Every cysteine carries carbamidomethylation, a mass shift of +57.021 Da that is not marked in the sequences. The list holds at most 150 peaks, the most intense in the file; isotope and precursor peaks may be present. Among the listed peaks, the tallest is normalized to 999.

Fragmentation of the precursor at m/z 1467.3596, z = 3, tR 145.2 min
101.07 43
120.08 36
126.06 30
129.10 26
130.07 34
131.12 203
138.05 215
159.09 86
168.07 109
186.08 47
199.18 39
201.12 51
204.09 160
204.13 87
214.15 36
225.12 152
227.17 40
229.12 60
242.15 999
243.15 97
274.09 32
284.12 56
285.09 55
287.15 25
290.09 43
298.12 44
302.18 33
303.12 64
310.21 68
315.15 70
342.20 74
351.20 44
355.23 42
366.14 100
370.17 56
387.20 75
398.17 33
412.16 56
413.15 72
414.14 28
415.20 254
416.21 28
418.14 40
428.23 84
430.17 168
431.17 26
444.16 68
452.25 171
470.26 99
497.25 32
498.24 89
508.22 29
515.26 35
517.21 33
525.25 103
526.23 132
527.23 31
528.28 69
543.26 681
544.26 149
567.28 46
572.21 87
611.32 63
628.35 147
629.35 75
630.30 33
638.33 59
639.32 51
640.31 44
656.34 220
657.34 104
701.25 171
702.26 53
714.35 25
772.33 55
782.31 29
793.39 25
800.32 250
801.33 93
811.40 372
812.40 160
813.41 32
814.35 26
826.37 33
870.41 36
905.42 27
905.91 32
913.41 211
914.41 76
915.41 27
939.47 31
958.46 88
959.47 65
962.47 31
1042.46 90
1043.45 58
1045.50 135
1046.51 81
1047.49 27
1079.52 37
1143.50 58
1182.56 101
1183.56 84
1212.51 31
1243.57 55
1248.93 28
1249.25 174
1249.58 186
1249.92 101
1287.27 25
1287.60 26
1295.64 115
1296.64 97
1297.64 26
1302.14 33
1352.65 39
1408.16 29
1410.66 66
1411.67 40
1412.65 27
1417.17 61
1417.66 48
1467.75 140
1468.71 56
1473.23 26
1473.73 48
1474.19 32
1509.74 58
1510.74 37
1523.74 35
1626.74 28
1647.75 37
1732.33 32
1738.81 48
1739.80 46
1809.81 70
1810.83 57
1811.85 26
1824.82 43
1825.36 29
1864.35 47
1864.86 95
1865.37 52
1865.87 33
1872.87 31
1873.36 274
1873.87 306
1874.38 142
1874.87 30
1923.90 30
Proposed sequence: LQWDIPGECQEVIETSLSSASFLANDVDLHSFPFDTFGK
How sure: 0.90
Could also be: none in contention
Modified residues: only the fixed ones; Monoisotopic mass: 4399.0631 Da; Cleavages seen: 18 of 38; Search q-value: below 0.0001; Protein's organism: Mus musculus; Observed mass: 4399.057 Da; Residues the ladder does not order: L1-Q2, P6-L23, N25-D26, G38-K39
Peak annotations:
* 204.13 = y2
* 351.20 = y3
* 452.25 = y4
* 567.28 = y5
* 714.35 = y6
* 811.40 = y7
* 958.46 = y8
* 1045.50 = y9
* 1182.56 = y10
* 1295.64 = y11
* 1410.66 = y12
* 1509.74 = y13
* 1738.81 = y15
* 905.42 = y16++
* 1872.87 = y34++
* 242.15 = b2
* 428.23 = b3
* 543.26 = b4
* 656.34 = b5
* 129.10 = y1-H2O
* 1408.16 = y26-NH3++
* 1864.35 = y34-NH3++
* 225.12 = b2-NH3
* 525.25 = b4-H2O
* 526.23 = b4-NH3
* 638.33 = b5-H2O
* 639.32 = b5-NH3
* 793.39 = b7-NH3
* 214.15 = a2
* 515.26 = a4
* 628.35 = a5
* 201.12 = internal SL
* 229.12 = internal DI
* 284.12 = internal PGE
* 287.15 = internal QW-CO
* 315.15 = internal QW
* 342.20 = internal EVI
* 415.20 = internal WDI
* 418.14 = internal ECQ
* 430.17 = internal QWD
* 444.16 = internal PGEC
* 470.26 = internal QEVI
* 517.21 = internal CQEV
* 572.21 = internal PGECQ
* 701.25 = internal PGECQE
* 101.07 = Q immonium
* 120.08 = F immonium
* 159.09 = W immonium
* 243.15 = b2 iso1
* 431.17 = internal QWD iso1
* 527.23 = b4-NH3 iso1
* 544.26 = b4 iso1
* 629.35 = a5 iso1
* 657.34 = b5 iso1
* 702.26 = internal PGECQE iso1
* 812.40 = y7 iso1
* 813.41 = y7 iso2
* 905.91 = y16++ iso1
* 959.47 = y8 iso1
* 1046.51 = y9 iso1
* 1183.56 = y10 iso1
* 1296.64 = y11 iso1
* 1297.64 = y11 iso2
* 1411.67 = y12 iso1
* 1510.74 = y13 iso1
* 1864.86 = y34-NH3++ iso1
* 1865.37 = y34-NH3++ iso2
* 1865.87 = y34-NH3++ iso3

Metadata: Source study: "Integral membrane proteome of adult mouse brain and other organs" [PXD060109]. This one is from Mus musculus. The peptides come from proteins digested with trypsin.